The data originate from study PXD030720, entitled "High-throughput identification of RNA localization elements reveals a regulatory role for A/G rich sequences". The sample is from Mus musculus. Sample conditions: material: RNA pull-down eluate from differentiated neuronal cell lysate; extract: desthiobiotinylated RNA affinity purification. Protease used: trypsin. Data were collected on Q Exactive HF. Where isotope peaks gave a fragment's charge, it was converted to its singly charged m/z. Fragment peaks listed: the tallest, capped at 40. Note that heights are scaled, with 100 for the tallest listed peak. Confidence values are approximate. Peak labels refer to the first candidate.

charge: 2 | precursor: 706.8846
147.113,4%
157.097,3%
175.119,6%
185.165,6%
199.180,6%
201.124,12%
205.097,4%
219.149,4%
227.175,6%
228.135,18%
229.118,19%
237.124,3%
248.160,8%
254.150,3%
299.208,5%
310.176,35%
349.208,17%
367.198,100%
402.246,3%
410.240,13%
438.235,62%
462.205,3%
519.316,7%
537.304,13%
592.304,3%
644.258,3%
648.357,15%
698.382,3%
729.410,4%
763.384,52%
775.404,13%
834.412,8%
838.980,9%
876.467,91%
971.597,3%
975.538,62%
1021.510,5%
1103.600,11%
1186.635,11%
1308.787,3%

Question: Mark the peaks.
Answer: 147.11 y1+ +K, 248.16 y2+ +T, 349.21 y3+ +T, 519.32 y5+ +GL, 648.36 y6+ +E, 763.38 y7+ +D, 876.47 y8+ +I, 975.54 y9+ +V, 1103.60 y11+ +GA, 310.18 b3+ +[-17.0265]-QVV, 367.20 b4+ +G, 438.24 b5+ +A, 537.30 b6+ +V, 410.24 a5+, 157.10 int. VG, 201.12 int. ID-CO, 228.14 int. VGA, 229.12 int. ID

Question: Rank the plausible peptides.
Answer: [-17.0265]-QVVGAVIDEGLTTK
Probability correct: 0.99

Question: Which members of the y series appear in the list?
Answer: y1, y2, y3, y5, y6, y7, y8, y9 and y11.

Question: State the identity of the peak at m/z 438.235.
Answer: m/z 438.235, ion b5+, the first 5 residues (QVVGA), charge 1+.

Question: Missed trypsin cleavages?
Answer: Missed cleavages: none.

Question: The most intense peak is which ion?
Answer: For m/z 367.198, the assignment is b4+: the first 4 residues (QVVG), charge 1+.